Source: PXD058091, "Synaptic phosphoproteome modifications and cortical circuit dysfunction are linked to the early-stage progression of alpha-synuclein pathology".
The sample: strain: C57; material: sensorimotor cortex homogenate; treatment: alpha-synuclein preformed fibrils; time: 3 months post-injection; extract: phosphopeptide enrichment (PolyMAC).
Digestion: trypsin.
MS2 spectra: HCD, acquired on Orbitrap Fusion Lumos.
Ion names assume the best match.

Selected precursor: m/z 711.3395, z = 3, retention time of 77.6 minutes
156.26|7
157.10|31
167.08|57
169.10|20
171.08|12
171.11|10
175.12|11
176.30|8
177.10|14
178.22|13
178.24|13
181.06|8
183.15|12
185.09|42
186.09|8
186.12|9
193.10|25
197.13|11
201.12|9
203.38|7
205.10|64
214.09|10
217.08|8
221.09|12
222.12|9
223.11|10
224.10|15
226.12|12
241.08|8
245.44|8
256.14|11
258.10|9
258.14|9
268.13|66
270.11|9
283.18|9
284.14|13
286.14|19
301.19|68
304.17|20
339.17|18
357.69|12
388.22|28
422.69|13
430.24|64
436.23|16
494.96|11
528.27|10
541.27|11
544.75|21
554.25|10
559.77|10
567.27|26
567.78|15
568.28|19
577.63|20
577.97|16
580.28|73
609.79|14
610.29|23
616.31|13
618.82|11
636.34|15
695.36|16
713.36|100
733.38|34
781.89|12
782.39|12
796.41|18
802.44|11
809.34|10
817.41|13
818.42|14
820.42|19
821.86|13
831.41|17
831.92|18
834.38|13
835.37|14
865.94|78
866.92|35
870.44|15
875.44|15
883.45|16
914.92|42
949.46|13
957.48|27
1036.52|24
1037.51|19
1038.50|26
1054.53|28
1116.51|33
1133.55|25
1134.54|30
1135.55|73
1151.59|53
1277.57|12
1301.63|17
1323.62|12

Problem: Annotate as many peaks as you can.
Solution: 430.24 is y3, 616.31 is y5, 713.36 is y6, 957.48 is y8, 1054.53 is y9, 1151.59 is y10, 914.92 is y16^2, 610.29 is y16^3, 205.10 is b2, 304.17 is b3, 541.27 is y4-H2O, 695.36 is y6-H2O, 1036.52 is y9-H2O, 1037.51 is y9-NH3, 567.78 is y10-NH3^2, 781.89 is y14-H3PO4^2, 817.41 is y15-H3PO4^2, 865.94 is y16-H3PO4^2, 796.41 is b8-H2O, 883.45 is b9-H3PO4, 177.10 is a2, 568.28 is y10-NH3^2 iso1

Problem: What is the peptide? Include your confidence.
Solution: FGVPAEGRS(ph)PPPFPGEPWK [0.99]